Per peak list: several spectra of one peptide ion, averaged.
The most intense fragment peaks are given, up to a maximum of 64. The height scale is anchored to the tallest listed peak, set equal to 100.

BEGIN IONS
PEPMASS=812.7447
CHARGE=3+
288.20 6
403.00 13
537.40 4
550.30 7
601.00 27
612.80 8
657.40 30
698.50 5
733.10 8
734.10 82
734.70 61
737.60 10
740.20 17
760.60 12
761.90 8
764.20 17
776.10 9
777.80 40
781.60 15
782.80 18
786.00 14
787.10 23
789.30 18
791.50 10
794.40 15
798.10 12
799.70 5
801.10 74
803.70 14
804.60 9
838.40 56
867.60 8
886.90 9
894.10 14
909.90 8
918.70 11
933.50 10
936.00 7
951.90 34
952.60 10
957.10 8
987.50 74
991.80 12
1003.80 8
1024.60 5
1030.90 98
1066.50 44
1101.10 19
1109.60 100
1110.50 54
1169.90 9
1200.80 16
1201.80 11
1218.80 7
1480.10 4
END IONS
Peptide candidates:
  AFSASANLFDVLPVSNTPSHFSK, 99%
Chemical formula: C111H166N28O34
Matched intensity: 47%
Bond coverage: 12 of 22
Residues whose order the peaks leave open: N7-L8, P13-S15, N16-K23
Fragment matches:
1109.60	y21^2
1030.90	y19^2
987.50	y18^2
838.40	y15^2
1066.50	y20^2
951.90	y17^2
657.40	y12^2
601.00	y11^2
789.30	y22^3
740.20	y21^3
764.20	y14^2
1200.80	y11
760.60	b15^2
1201.80	y11 M+1
1218.80	b12-18
288.20	b3-18
1024.60	b10

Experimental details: Organism(s): Schizosaccharomyces pombe. The peptide ions were fragmented by CID. Low-resolution MS/MS; allow 0.5 m/z on fragment masses.